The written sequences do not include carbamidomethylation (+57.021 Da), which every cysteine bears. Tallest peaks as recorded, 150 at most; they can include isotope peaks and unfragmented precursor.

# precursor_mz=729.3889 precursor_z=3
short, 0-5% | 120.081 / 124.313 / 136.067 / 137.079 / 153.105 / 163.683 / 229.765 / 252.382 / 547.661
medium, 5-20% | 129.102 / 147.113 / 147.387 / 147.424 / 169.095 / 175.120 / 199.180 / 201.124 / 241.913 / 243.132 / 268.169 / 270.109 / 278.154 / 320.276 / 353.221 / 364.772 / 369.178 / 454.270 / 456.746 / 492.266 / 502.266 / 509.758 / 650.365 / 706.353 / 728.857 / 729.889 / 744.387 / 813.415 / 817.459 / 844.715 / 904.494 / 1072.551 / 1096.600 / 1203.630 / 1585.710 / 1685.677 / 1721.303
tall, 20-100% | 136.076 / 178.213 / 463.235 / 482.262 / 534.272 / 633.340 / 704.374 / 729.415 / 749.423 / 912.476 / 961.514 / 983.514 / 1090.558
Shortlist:
1) LGPDVPAVYALEGSIAVAGGAMK (confidence 99%)
Calculated mass: 2185.1453 Da
Mass error: -0.2 ppm
Share of listed intensity explained: 75%
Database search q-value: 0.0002
Protein match: glycerol kinase (LOC113505207, A0A7E5WS31)
Residues whose order the peaks leave open: L1-P3, D4-V5, P6-V8, G19-A21
Explained peaks:
129.102 → y1-H2O
136.076 → immonium Y
137.079 → immonium Y iso1
147.113 → y1
153.105 → b2-H2O
201.124 → int. SI
243.132 → int. LE
268.169 → b3
270.109 → int. GPD
278.154 → y2
369.178 → int. GPDV
454.270 → a5
463.235 → y5
482.262 → b5
502.266 → int. PAVYA
534.272 → y6
633.340 → y7
704.374 → y8
749.423 → b8
817.459 → y9
904.494 → y10
912.476 → b9
961.514 → y11
983.514 → b10
1072.551 → y12-H2O
1090.558 → y12
1096.600 → b11
1203.630 → y13

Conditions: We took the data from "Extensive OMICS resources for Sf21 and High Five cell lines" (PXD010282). Organisms in this study: Spodoptera frugiperda and Trichoplusia ni. Digestion: trypsin. Fragment peaks have been charge-reduced to 1+ wherever their charge could be determined.